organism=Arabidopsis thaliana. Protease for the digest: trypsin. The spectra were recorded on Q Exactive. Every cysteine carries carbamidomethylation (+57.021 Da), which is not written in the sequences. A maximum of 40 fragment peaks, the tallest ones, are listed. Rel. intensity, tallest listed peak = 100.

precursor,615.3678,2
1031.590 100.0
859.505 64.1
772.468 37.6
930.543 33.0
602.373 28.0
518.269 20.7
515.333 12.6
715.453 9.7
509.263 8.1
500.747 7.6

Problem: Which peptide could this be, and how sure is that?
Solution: VVTASGLSGAVIR (0.99)

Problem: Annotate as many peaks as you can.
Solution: [(1031.590, "y11"), (859.505, "y9"), (772.468, "y8"), (930.543, "y10"), (515.333, "y5"), (715.453, "y7")]

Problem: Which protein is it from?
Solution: Peroxisomal membrane 22 kDa (Mpv17/PMP22) family protein (AXX17_At5g19670, A0A178UCS7), residues 186 to 198 (shared; other genes: 3).

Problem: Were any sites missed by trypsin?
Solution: Count: 0.

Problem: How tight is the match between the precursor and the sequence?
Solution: m/z (calc) = 615.3642; error = +5.8 ppm.